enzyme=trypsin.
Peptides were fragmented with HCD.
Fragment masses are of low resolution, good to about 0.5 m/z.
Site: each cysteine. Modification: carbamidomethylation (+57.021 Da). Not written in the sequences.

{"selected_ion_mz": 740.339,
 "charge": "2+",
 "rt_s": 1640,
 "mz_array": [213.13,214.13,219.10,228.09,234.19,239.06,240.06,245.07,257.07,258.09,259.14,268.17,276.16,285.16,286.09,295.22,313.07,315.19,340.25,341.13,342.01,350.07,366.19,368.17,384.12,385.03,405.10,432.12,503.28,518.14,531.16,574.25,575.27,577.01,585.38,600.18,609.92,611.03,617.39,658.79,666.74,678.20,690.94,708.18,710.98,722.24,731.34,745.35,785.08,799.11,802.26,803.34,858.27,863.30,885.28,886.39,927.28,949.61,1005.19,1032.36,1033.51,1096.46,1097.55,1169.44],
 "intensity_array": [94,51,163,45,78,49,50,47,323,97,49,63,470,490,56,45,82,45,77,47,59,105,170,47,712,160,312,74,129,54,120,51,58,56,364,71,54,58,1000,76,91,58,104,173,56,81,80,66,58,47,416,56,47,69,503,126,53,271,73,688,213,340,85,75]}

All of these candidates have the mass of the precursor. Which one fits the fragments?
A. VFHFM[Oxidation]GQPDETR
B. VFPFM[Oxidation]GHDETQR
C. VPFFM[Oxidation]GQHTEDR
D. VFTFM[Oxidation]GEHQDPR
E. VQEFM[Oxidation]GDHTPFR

Selected: A, VFHFM[Oxidation]GQPDETR. Matched b and y ions by option: 14 for A, 3 for B, 3 for C, 2 for D and 4 for E.

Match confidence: almost certain, 99%
Explained peaks:
| m/z | ion |
|---|---|
| 276.16 | y2 |
| 405.10 | y3 |
| 745.35 | y6 |
| 802.26 | y7 |
| 949.61 | y8 |
| 1096.46 | y9 |
| 690.94 | y11(2+) |
| 384.12 | b3 |
| 531.16 | b4 |
| 678.20 | b5 |
| 863.30 | b7 |
| 600.18 | y5-NH3 |
| 366.19 | b3-H2O |
| 219.10 | a2 |
| 503.28 | a4 or y4-NH3 |
| 617.39 | y5 or y10(2+) |
| 731.34 | precursor-H2O(2+) |
| 385.03 | b3 M+1 |
| 803.34 | y7 M+1 |
| 1097.55 | y9 M+1 |